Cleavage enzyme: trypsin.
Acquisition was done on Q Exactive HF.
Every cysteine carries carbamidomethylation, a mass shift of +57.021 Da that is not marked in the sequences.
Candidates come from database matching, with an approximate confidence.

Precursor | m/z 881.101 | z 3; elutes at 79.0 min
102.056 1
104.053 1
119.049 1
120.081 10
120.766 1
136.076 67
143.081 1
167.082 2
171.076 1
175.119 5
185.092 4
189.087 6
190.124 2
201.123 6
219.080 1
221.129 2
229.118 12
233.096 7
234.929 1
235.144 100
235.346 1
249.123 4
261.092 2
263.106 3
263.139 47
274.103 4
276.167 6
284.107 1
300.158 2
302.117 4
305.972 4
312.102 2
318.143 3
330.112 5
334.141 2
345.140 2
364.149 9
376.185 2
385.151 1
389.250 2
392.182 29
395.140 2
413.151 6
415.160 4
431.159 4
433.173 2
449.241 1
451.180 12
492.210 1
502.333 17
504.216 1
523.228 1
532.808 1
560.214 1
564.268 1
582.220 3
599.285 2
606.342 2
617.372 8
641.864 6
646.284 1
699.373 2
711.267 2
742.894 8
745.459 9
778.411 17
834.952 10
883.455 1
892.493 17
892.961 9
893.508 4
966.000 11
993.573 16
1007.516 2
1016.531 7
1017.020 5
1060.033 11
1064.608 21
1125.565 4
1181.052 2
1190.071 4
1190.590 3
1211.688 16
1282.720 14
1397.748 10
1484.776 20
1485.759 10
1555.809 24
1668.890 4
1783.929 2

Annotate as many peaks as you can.
175.12	y1
276.17	y2
389.25	y3
502.33	y4
617.37	y5
745.46	y6
993.57	y8
1064.61	y9
532.81	y9 2+
1211.69	y10
606.34	y10 2+
1282.72	y11
641.86	y11 2+
1397.75	y12
699.37	y12 2+
1484.78	y13
742.89	y13 2+
1555.81	y14
778.41	y14 2+
1668.89	y15
834.95	y15 2+
1783.93	y16
966.00	y17 2+
1016.53	y18 2+
1060.03	y19 2+
1125.57	y20 2+
1190.07	y21 2+
263.14	b2
392.18	b3
523.23	b4
883.46	y16-H2O 2+
1007.52	y18-H2O 2+
235.14	a2
171.08	ST-H2O internal
189.09	ST internal
201.12	VE-CO internal
219.08	MS internal
221.13	TF-CO internal
229.12	VE internal
233.10	EM-CO internal
249.12	TF internal
261.09	EM internal
274.10	ASD internal
300.16	DIA internal
334.14	DAF internal
345.14	ASDA internal
364.15	TFD internal
376.19	FDI internal
451.18	STFD internal
102.06	imm(E)
104.05	imm(M)
120.08	imm(F)
136.08	imm(Y)

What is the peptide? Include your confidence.
1. YVEMSTFDIASDAFATFKDLLTR (0.99)

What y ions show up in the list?
y1, y2, y3, y4, y5, y6, y8, y9, y10, y11, y12, y13, y14, y15, y16, y17, y18, y19, y20 and y21.

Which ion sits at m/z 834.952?
The ion y15 2+ accounts for m/z 834.952: the last 15 residues (IASDAFATFKDLLTR), charge 2+.

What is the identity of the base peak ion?
The peak at m/z 235.144 is the ion a2, which here means the first 2 residues (YV), charge 1+, minus CO.